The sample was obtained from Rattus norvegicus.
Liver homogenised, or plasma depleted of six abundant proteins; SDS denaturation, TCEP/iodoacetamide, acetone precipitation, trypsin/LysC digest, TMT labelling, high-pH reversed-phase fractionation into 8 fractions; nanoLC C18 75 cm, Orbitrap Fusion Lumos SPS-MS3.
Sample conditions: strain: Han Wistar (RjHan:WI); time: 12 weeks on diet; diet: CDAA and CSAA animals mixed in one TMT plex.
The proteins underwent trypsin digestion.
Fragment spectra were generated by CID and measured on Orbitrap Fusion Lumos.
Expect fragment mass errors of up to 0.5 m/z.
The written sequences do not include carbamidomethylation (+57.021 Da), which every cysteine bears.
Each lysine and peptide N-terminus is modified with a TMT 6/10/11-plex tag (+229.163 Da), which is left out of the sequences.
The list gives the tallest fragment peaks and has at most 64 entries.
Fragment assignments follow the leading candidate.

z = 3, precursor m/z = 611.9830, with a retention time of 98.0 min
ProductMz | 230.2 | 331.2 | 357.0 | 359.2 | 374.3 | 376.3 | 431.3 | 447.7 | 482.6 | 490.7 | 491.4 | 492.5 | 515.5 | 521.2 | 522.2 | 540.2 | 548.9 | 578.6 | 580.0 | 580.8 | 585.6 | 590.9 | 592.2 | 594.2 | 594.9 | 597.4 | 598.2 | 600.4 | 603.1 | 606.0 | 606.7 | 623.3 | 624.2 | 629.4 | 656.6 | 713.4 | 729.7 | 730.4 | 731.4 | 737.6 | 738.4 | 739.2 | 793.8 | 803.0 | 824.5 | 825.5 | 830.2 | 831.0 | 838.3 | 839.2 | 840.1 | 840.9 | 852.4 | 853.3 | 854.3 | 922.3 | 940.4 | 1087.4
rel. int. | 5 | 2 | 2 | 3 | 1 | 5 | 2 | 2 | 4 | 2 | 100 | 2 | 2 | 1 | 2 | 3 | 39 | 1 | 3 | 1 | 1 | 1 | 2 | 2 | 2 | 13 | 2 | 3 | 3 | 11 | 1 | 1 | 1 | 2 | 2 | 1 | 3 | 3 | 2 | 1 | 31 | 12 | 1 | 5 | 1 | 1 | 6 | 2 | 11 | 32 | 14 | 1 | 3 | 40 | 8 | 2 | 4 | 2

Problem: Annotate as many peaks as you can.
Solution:
y1	376.3
y5 2+	447.7
y6 2+	491.4
b2	522.2
y7 2+	548.9
y8-H2O 2+	597.4
p-H2O 3+	606.0
y3-NH3	629.4
y10 2+ or b4	738.4
b5	853.3
b5 isotope	854.3
b6-H2O	922.3
b6	940.4

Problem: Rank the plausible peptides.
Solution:
#1 EYTDDSFTNRK (99%)

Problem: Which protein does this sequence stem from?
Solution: Ceruloplasmin (Cp, P13635), residues 426 to 436.

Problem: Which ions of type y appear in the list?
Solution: y1, y5, y6 and y7.

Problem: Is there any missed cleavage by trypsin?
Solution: 1, located after R10.

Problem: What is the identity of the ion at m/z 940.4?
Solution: The peak at m/z 940.4 is b6: the first 6 residues (EYTDDS), charge 1+.